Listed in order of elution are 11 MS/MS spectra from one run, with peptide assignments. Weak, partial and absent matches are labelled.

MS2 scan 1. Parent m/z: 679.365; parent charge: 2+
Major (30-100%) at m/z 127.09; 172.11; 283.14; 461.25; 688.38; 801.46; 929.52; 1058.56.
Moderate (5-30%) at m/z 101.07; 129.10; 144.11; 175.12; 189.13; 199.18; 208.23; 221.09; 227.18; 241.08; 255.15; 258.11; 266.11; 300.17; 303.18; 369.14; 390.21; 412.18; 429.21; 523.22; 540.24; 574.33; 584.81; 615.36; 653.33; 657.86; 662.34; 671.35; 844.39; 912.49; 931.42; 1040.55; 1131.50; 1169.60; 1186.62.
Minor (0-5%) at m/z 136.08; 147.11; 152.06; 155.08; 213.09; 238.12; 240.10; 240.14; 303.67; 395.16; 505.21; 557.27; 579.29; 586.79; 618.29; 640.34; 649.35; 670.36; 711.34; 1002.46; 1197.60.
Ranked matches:
- K(+43.01)QEQINLASGAR (confidence 0.80)
- (+43.01)-KQEQINLASGAR (confidence 0.10)
Too few site-determining ions to place the modification firmly.
Observed mass: 1356.715 Da
Marked peaks (top candidate):
m/z 175.12: y1
m/z 303.18: y3
m/z 390.21: y4
m/z 461.25: y5
m/z 574.33: y6
m/z 688.38: y7
m/z 801.46: y8
m/z 929.52: y9
m/z 1058.56: y10
m/z 1186.62: y11
m/z 300.17: b2
m/z 429.21: b3
m/z 557.27: b4
m/z 670.36: b5
m/z 671.35: y7-NH3
m/z 912.49: y9-NH3
m/z 1040.55: y10-H2O
m/z 1169.60: y11-NH3
m/z 584.81: y11-H2O²⁺
m/z 283.14: b2-NH3
m/z 412.18: b3-NH3
m/z 540.24: b4-NH3
m/z 653.33: b5-NH3
m/z 144.11: a1
m/z 240.10: int(QE-H2O)
m/z 258.11: int(QE)
m/z 101.07: immonium Q

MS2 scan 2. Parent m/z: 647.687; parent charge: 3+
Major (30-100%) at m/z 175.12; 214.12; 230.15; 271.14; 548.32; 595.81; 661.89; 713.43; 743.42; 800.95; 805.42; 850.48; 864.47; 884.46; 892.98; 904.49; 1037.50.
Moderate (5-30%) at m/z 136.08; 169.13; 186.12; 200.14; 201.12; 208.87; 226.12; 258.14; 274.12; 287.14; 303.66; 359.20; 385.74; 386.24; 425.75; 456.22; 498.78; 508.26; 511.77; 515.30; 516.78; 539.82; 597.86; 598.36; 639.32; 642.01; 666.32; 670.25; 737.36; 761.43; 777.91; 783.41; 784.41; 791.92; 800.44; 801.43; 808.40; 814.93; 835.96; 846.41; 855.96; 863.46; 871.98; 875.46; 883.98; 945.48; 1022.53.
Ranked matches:
- (+57.02)-VGGANYQVPVEVRPSRR (confidence 0.85)
- another sequence or form (confidence 0.15)
Share of listed intensity explained: 57%; Observed mass: 1940.039 Da; Residues whose order the peaks leave open: P9-E11, V12-R13, P14-R16
Marked peaks:
m/z 175.12: y1
m/z 515.30: y4
m/z 385.74: y6²⁺
m/z 548.32: y9²⁺
m/z 597.86: y10²⁺
m/z 661.89: y11²⁺
m/z 743.42: y12²⁺
m/z 800.44: y13²⁺
m/z 835.96: y14²⁺
m/z 864.47: y15²⁺
m/z 892.98: y16²⁺
m/z 214.12: b2
m/z 271.14: b3
m/z 456.22: b5
m/z 846.41: b8
m/z 883.98: b16²⁺
m/z 539.82: y9-NH3²⁺
m/z 791.92: y13-NH3²⁺
m/z 855.96: y15-NH3²⁺
m/z 884.46: y16-NH3²⁺
m/z 875.46: b16-NH3²⁺
m/z 186.12: a2
m/z 642.01: parent-NH3³⁺
m/z 136.08: immonium Y
m/z 386.24: y6²⁺ isotope
m/z 598.36: y10²⁺ isotope
m/z 800.95: y13²⁺ isotope

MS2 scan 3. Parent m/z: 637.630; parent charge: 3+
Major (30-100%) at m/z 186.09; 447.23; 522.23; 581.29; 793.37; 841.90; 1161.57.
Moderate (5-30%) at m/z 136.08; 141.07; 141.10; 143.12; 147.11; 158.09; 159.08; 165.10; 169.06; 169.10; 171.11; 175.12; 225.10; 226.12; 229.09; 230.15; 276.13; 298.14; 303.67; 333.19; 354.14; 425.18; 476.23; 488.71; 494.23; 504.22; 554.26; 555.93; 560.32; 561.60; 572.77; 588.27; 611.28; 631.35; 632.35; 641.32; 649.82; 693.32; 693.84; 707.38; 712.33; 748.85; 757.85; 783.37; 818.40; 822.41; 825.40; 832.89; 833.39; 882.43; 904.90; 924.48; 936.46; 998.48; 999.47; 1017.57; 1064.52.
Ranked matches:
- (+43.01)-ANPAESHPQNDFINSAR (confidence 0.85)
- another sequence or form (confidence 0.15)
Share of listed intensity explained: 64%; Observed mass: 1909.868 Da; Residues whose order the peaks leave open: A1-N2, S15-A16
Marked peaks:
m/z 175.12: y1
m/z 333.19: y3
m/z 447.23: y4
m/z 560.32: y5
m/z 707.38: y6
m/z 822.41: y7
m/z 936.46: y8
m/z 1064.52: y9
m/z 1161.57: y10
m/z 581.29: y10²⁺
m/z 649.82: y11²⁺
m/z 693.32: y12²⁺
m/z 757.85: y13²⁺
m/z 793.37: y14²⁺
m/z 841.90: y15²⁺
m/z 561.60: y15³⁺
m/z 229.09: b2
m/z 158.09: y1-NH3
m/z 572.77: y10-NH3²⁺
m/z 748.85: y13-H2O²⁺
m/z 832.89: y15-H2O²⁺
m/z 833.39: y15-NH3²⁺
m/z 141.07: int(SA-H2O)
m/z 141.10: int(PA-CO)
m/z 159.08: int(SA)
m/z 169.10: int(PA)
m/z 225.10: int(SH)
m/z 226.12: int(PQ)
m/z 298.14: int(PAE)
m/z 354.14: int(ESH)
m/z 425.18: int(AESH)
m/z 522.23: int(PAESH)

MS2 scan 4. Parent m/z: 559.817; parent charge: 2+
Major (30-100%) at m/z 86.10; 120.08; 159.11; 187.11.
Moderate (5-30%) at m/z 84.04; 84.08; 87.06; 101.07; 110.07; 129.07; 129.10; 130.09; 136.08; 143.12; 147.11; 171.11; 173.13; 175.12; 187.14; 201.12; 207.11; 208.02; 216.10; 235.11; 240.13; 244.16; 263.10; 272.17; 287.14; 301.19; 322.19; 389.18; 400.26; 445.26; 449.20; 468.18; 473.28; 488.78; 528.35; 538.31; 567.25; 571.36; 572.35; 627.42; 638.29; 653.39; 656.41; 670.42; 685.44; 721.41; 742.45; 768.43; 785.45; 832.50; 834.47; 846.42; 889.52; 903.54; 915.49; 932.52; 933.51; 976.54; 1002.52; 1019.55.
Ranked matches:
- VSFDVK(+43.01)VGPK (confidence 0.90)
Share of listed intensity explained: 37%; Observed mass: 1117.619 Da; Residues whose order the peaks leave open: none
Marked peaks:
m/z 147.11: y1
m/z 244.16: y2
m/z 301.19: y3
m/z 400.26: y4
m/z 571.36: y5
m/z 670.42: y6
m/z 785.45: y7
m/z 932.52: y8
m/z 1019.55: y9
m/z 187.11: b2
m/z 449.20: b4
m/z 129.10: y1-H2O
m/z 130.09: y1-NH3
m/z 653.39: y6-NH3
m/z 768.43: y7-NH3
m/z 915.49: y8-NH3
m/z 1002.52: y9-NH3
m/z 159.11: a2
m/z 84.08: immonium K-NH3
m/z 120.08: immonium F

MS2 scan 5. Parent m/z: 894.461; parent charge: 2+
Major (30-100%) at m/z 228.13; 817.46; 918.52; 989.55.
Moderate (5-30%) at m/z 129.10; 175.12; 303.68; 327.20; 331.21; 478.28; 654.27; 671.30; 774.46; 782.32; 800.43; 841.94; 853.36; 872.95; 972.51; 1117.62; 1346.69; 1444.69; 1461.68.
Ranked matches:
- INVDDNQATPAK(+43.01)FGVR (confidence 0.90)
Share of listed intensity explained: 85%; Observed mass: 1786.907 Da; Residues whose order the peaks leave open: I1-N2, D5-N6, P10-K12, G14-V15
Marked peaks:
m/z 175.12: y1
m/z 331.21: y3
m/z 478.28: y4
m/z 817.46: y7
m/z 918.52: y8
m/z 989.55: y9
m/z 1117.62: y10
m/z 1346.69: y12
m/z 1461.68: y13
m/z 228.13: b2
m/z 327.20: b3
m/z 671.30: b6
m/z 800.43: y7-NH3
m/z 972.51: y9-NH3
m/z 1444.69: y13-NH3
m/z 654.27: b6-NH3
m/z 782.32: b7-NH3
m/z 853.36: b8-NH3

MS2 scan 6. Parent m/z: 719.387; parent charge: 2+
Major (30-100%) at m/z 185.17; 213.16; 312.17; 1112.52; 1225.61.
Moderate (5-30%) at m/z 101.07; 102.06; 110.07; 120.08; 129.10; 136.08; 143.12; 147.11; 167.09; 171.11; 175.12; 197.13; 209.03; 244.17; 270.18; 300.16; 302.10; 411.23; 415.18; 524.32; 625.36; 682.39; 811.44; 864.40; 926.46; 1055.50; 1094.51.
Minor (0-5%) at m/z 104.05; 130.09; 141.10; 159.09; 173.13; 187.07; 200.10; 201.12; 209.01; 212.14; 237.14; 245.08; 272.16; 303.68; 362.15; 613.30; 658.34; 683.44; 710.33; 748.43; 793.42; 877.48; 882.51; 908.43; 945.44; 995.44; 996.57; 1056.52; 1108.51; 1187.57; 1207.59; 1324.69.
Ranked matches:
- IVLGEDEGTLVH(+57.02)V (confidence 0.75)
- another sequence or form (confidence 0.25)
Observed mass: 1436.759 Da
Marked peaks:
m/z 312.17: y2
m/z 411.23: y3
m/z 524.32: y4
m/z 625.36: y5
m/z 682.39: y6
m/z 811.44: y7
m/z 926.46: y8
m/z 1055.50: y9
m/z 1112.52: y10
m/z 1225.61: y11
m/z 613.30: y11²⁺
m/z 1324.69: y12
m/z 213.16: b2
m/z 793.42: y7-H2O
m/z 908.43: y8-H2O
m/z 1094.51: y10-H2O
m/z 1207.59: y11-H2O
m/z 185.17: a2
m/z 143.12: int(LG-CO)
m/z 171.11: int(LG)
m/z 187.07: int(GE)
m/z 245.08: int(ED)
m/z 270.18: int(VLG)
m/z 272.16: int(GTL)
m/z 300.16: int(LGE)
m/z 302.10: int(GED)
m/z 415.18: int(LGED)
m/z 102.06: immonium E
m/z 110.07: immonium H

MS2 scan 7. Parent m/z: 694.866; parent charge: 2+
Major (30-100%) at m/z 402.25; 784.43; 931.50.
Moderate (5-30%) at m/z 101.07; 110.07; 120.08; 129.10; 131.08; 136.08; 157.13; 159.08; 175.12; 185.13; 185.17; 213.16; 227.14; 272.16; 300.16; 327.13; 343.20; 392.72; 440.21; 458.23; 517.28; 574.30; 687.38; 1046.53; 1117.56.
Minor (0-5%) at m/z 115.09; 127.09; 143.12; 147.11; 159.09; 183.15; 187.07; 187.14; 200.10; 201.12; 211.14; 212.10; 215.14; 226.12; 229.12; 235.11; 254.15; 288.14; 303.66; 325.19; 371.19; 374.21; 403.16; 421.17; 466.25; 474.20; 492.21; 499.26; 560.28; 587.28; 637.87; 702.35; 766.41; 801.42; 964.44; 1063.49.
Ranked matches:
- SALADFPLGN(+0.98)GAVR (confidence 0.99)
Share of listed intensity explained: 74%; Observed mass: 1387.717 Da; Residues whose order the peaks leave open: S1-A2, G11-V13
Marked peaks:
m/z 175.12: y1
m/z 402.25: y4
m/z 517.28: y5
m/z 574.30: y6
m/z 687.38: y7
m/z 784.43: y8
m/z 392.72: y8²⁺
m/z 931.50: y9
m/z 466.25: y9²⁺
m/z 1046.53: y10
m/z 1117.56: y11
m/z 159.08: b2
m/z 272.16: b3
m/z 343.20: b4
m/z 458.23: b5
m/z 702.35: b7
m/z 254.15: b3-H2O
m/z 325.19: b4-H2O
m/z 440.21: b5-H2O
m/z 131.08: a2
m/z 157.13: int(AL-CO)
m/z 183.15: int(PL-CO)
m/z 185.13: int(AL)
m/z 187.07: int(AD)
m/z 211.14: int(PL)
m/z 300.16: int(LAD)
m/z 371.19: int(ALAD)
m/z 120.08: immonium F

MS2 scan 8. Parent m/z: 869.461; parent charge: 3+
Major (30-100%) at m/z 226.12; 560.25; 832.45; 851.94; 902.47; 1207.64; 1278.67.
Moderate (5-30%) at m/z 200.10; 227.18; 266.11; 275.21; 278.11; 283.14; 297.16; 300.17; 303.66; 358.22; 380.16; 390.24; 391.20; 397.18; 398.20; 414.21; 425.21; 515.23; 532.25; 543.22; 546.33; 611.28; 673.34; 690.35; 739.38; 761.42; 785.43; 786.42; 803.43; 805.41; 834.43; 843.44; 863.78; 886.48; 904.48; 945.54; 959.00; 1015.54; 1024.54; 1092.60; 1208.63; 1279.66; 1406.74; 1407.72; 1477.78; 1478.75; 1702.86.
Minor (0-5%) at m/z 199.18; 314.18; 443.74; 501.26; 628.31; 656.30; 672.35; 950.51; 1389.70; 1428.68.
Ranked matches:
- QK(+43.01)NYLLTPQAQADFLASQGVDKK (confidence 0.90)
Share of listed intensity explained: 80%; Observed mass: 2605.361 Da; Residues whose order the peaks leave open: Q1-K2, P8-Q9, S17-Q18, G19-V20
Marked peaks:
m/z 275.21: y2
m/z 390.24: y3
m/z 546.33: y5
m/z 761.42: y7
m/z 832.45: y8
m/z 945.54: y9
m/z 1092.60: y10
m/z 1207.64: y11
m/z 1278.67: y12
m/z 1406.74: y13
m/z 1477.78: y14
m/z 739.38: y14²⁺
m/z 1702.86: y16
m/z 851.94: y16²⁺
m/z 902.47: y17²⁺
m/z 959.00: y18²⁺
m/z 1015.54: y19²⁺
m/z 300.17: b2
m/z 414.21: b3
m/z 690.35: b5
m/z 803.43: b6
m/z 904.48: b7
m/z 1389.70: y13-NH3
m/z 843.44: y16-NH3²⁺
m/z 950.51: y18-NH3²⁺
m/z 283.14: b2-NH3
m/z 397.18: b3-NH3
m/z 560.25: b4-NH3
m/z 672.35: b5-H2O
m/z 673.34: b5-NH3
m/z 785.43: b6-H2O
m/z 786.42: b6-NH3
m/z 886.48: b7-H2O
m/z 443.74: b7-H2O²⁺
m/z 863.78: parent-NH3³⁺
m/z 199.18: int(LL-CO)
m/z 200.10: int(QA)
m/z 226.12: int(PQ)
m/z 227.18: int(LL)
m/z 278.11: int(NY)
m/z 297.16: int(PQA)
m/z 391.20: int(NYL)
m/z 425.21: int(PQAQ)
m/z 611.28: int(PQAQAD)

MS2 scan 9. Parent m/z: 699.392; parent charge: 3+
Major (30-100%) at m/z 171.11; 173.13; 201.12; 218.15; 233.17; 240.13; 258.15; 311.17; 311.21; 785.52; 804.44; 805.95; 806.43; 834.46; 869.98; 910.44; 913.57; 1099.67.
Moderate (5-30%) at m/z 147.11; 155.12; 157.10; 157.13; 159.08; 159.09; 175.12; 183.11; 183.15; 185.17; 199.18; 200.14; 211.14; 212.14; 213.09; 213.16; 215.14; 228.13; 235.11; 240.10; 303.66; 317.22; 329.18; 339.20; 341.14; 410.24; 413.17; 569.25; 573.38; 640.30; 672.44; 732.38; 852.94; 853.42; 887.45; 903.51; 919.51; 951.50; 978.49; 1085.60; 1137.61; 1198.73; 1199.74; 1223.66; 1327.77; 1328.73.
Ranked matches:
- VGTVAGPDAEVWQLVQKVAK as its M+1 isotope (confidence 0.99)
Share of listed intensity explained: 60%; Observed mass: 2095.154 Da (M+1 peak); Residues whose order the peaks leave open: V1-G2, P7-A9, Q16-K17
Marked peaks:
m/z 147.11: y1
m/z 218.15: y2
m/z 317.22: y3
m/z 573.38: y5
m/z 672.44: y6
m/z 785.52: y7
m/z 913.57: y8
m/z 1099.67: y9
m/z 1198.73: y10
m/z 1327.77: y11
m/z 805.95: y14²⁺
m/z 834.46: y15²⁺
m/z 869.98: y16²⁺
m/z 919.51: y17²⁺
m/z 157.10: b2
m/z 258.15: b3
m/z 200.14: y2-H2O
m/z 201.12: y2-NH3
m/z 240.13: b3-H2O
m/z 339.20: b4-H2O
m/z 410.24: b5-H2O
m/z 978.49: b11-H2O
m/z 159.08: int(GT)
m/z 171.11: int(VA)
m/z 185.17: int(LV-CO)
m/z 213.09: int(PD)
m/z 213.16: int(LV)
m/z 228.13: int(VQ)
m/z 329.18: int(GTVA)
m/z 341.14: int(AGPD)
m/z 413.17: int(PDAE)
m/z 159.09: immonium W
m/z 1199.74: y10 isotope

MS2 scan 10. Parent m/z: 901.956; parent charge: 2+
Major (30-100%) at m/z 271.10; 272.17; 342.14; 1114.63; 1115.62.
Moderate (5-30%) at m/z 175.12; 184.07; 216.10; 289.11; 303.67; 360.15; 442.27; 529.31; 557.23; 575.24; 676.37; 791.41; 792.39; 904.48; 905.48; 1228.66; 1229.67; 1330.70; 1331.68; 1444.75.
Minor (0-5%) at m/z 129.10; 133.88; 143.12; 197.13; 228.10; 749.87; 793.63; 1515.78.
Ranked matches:
- (+43.01)-SASANTNPLLDFSGLPR (confidence 0.90)
Share of listed intensity explained: 60%; Observed mass: 1801.897 Da; Residues whose order the peaks leave open: S1-S3, N5-T6, P8-L9, G14-L15
Marked peaks:
m/z 175.12: y1
m/z 272.17: y2
m/z 442.27: y4
m/z 529.31: y5
m/z 676.37: y6
m/z 791.41: y7
m/z 904.48: y8
m/z 1114.63: y10
m/z 1228.66: y11
m/z 289.11: b3
m/z 360.15: b4
m/z 575.24: b6
m/z 792.39: y15-H2O²⁺
m/z 184.07: b2-H2O
m/z 271.10: b3-H2O
m/z 342.14: b4-H2O
m/z 557.23: b6-H2O
m/z 216.10: int(NT)

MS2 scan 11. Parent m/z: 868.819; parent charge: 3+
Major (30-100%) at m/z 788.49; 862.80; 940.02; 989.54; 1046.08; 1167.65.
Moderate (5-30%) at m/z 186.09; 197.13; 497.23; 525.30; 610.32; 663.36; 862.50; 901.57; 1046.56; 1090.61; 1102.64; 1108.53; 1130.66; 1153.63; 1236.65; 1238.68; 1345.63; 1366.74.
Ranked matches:
- QGNTLIVPSNLSDLGTAIASALSIVK, carrying a sodium ion in place of a proton (+21.982 Da) at an undetermined site (confidence 0.40)
- another sequence or form (confidence 0.60)
Observed mass: 2603.435 Da
Marked peaks:
m/z 788.49: y8
m/z 901.57: y9
m/z 1130.66: y12
m/z 940.02: y19²⁺
m/z 989.54: y20²⁺
m/z 1046.08: y21²⁺
m/z 1102.64: y22²⁺
m/z 1238.68: y25²⁺
m/z 186.09: b2
m/z 497.23: b5-NH3
m/z 610.32: b6-NH3
m/z 862.80: parent-H2O³⁺
m/z 197.13: int(VP)

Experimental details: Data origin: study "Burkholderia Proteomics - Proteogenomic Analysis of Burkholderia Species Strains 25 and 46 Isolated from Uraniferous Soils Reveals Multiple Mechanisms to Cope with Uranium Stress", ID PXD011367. The sample analysed here came from Burkholderia sp. H5.7(2011). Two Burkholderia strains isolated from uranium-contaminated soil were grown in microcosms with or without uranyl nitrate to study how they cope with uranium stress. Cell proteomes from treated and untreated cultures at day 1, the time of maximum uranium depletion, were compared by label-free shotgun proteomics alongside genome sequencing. Sample details: strain: SRS-46; genome: SAMN08567954; material: cells; treatment: uranyl nitrate; dose: 1000 µM uranium; time: 1 day; medium: 4 M medium with 0.04% yeast extract. enzyme=trypsin. Instrument of acquisition: Q Exactive.